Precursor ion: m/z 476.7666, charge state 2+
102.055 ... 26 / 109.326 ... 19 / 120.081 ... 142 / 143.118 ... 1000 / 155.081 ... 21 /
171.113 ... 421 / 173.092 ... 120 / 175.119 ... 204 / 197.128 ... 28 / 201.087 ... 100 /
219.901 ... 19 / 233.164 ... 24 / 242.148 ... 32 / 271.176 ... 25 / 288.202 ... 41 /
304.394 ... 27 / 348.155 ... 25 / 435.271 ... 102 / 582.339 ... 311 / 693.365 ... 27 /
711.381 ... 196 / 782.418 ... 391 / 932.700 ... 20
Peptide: GLAEFFLR
Reliability: secure, 99%
Modified residues: none | Molecular formula: C46H69N11O11 | Mass error: +0.9 ppm | Bond coverage: 6 of 7 | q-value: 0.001 | Protein match: Serine/threonine-protein kinase BSK1-like TPR repeats domain-containing protein (PCOR1329_LOCUS61314, A0ABN9VXT7)
Annotated peaks:
immonium E 102.055
immonium F 120.081
a2 143.118
b2 171.113
int AE-CO 173.092
y1 175.119
int AE 201.087
b3 242.148
y2-NH3 271.176
y2 288.202
int AEF 348.155
y3 435.271
y4 582.339
y5-H2O 693.365
y5 711.381
y6 782.418

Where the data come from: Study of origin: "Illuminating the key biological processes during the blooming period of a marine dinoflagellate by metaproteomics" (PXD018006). The sample was prepared from Prorocentrum donghaiense. The sample: material: cells (field phytoplankton); setting: coastal sea, dinoflagellate bloom area; extract: tryptic peptides, high-pH reversed-phase fraction. Digested with trypsin. These are HCD spectra acquired on Q Exactive HF.